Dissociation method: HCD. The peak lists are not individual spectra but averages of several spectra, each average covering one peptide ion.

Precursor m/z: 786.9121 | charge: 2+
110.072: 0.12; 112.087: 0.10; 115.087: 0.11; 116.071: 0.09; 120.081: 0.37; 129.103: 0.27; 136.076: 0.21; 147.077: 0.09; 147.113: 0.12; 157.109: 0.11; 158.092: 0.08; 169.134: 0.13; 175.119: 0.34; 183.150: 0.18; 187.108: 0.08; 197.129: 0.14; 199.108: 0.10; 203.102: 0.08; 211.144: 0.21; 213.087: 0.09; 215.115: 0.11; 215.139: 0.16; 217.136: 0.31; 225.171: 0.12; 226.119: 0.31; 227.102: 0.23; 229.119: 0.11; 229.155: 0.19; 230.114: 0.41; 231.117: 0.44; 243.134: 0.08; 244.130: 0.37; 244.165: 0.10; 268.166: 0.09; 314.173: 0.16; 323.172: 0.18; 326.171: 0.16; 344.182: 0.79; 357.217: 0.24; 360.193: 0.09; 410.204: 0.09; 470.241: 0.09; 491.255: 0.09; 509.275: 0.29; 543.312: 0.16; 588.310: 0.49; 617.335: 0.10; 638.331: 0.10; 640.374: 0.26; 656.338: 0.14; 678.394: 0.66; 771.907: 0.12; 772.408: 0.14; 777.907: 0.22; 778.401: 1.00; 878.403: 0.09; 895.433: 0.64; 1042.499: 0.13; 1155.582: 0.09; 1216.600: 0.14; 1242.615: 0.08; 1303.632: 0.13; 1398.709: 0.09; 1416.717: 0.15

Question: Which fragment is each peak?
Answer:
778.401,p-17^2
678.394,y6
895.433,b7
244.130,SVG internal
120.081,imm. F
175.119,y1
226.119,SVG-18 internal
357.217,ISVG internal
777.907,p-18^2
136.076,imm. Y
1416.717,y12
1216.600,y10
1303.632,y11
1042.499,b8
157.109,y1-18
215.115,y2-17
112.087,imm. R-17
617.335,b5
878.403,b7-17
1155.582,b9
1398.709,b12
158.092,y1-17
1242.615,b10

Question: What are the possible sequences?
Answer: RLSPYYDFISVGR
Conf.: 0.99

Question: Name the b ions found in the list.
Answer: b5, b7, b8, b9, b10 and b12.

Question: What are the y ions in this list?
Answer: y1, y6, y10, y11 and y12.